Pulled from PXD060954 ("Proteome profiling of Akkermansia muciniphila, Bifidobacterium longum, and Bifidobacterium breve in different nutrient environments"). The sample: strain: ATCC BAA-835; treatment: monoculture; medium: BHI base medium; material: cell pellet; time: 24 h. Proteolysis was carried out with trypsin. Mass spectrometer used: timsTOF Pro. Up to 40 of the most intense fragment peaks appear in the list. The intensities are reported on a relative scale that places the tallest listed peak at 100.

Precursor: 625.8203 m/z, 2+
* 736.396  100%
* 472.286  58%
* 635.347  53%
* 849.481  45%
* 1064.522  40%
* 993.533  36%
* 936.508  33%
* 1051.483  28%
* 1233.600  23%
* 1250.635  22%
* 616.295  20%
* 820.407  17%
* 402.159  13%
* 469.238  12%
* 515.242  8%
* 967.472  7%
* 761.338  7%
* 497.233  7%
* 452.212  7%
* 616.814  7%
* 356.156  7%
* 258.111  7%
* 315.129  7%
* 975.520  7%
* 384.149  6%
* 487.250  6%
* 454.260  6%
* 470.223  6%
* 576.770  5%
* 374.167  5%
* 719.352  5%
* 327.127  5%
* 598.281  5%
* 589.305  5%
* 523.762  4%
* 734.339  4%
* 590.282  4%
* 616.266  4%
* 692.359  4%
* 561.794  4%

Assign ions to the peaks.
  472.286 y4
  635.347 y5
  736.396 y6
  849.481 y7
  936.508 y8
  993.533 y9
  561.794 y10²⁺
  258.111 b3
  315.129 b4
  402.159 b5
  515.242 b6
  616.295 b7
  975.520 y9-H2O
  384.149 b5-H2O
  497.233 b6-H2O
  598.281 b7-H2O
  761.338 b8-H2O
  374.167 a5
  487.250 a6
  616.814 precursor-H2O²⁺
  1250.635 precursor

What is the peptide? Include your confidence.
- GAEGSITYPTVR (99%)
Likely also present: ADPFTESQIDK [z=2] - y6 719.352, y7 820.407, y8 967.472, y9 1064.522